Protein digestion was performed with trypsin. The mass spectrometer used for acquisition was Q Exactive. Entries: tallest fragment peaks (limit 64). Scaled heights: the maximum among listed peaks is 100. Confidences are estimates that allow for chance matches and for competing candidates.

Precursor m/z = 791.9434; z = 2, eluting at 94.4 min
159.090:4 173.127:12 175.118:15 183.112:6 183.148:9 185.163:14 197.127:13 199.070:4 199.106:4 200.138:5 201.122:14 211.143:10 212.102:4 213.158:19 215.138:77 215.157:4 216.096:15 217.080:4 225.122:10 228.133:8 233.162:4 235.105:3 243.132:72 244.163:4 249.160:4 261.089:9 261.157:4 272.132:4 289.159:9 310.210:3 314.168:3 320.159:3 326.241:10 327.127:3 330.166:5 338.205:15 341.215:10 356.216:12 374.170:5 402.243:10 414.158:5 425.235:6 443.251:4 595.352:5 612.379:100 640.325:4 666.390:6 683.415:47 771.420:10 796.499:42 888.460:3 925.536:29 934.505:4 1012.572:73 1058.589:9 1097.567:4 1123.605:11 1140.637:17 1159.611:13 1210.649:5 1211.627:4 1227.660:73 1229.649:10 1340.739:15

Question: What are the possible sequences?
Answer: {"EIISQSELAPILNR": 0.99}

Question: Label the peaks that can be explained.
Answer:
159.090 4 n/a
173.127 12 IS-CO internal
175.118 15 y1+
183.112 6 IS-H2O internal
183.148 9 PI-CO internal
185.163 14 n/a
197.127 13 n/a
199.070 4 SE-H2O internal
199.106 4 n/a
200.138 5 LN-CO internal
201.122 14 IS internal
211.143 10 PI internal
212.102 4 n/a
213.158 19 n/a
215.138 77 a2+
215.157 4 n/a
216.096 15 SQ internal
217.080 4 SE internal
225.122 10 b2-H2O+
228.133 8 LN internal
233.162 4 n/a
235.105 3 n/a
243.132 72 b2+
244.163 4 n/a
249.160 4 n/a
261.089 9 n/a
261.157 4 n/a
272.132 4 y2-NH3+
289.159 9 y2+
310.210 3 n/a
314.168 3 ELA internal
320.159 3 n/a
326.241 10 n/a
327.127 3 n/a
330.166 5 SEL internal
338.205 15 b3-H2O+
341.215 10 ILN internal
356.216 12 b3+
374.170 5 n/a
402.243 10 y3+
414.158 5 n/a
425.235 6 b4-H2O+
443.251 4 b4+
595.352 5 y5-NH3+
612.379 100 y5+
640.325 4 b6-H2O+
666.390 6 y6-NH3+
683.415 47 y6+
771.420 10 n/a
796.499 42 y7+
888.460 3 n/a
925.536 29 y8+
934.505 4 n/a
1012.572 73 y9+
1058.589 9 n/a
1097.567 4 n/a
1123.605 11 y10-NH3+
1140.637 17 y10+
1159.611 13 n/a
1210.649 5 n/a
1211.627 4 n/a
1227.660 73 y11+
1229.649 10 n/a
1340.739 15 y12+

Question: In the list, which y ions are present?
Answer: y1, y2, y3, y5, y6, y7, y8, y9, y10, y11 and y12.

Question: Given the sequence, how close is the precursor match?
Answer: The calculated m/z equals 791.9436; accordingly, the error equals -0.2 ppm.

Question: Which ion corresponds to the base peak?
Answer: m/z 612.379 is due to y5+, that is, the last 5 residues (PILNR), charge 1+.

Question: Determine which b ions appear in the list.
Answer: b2, b3 and b4.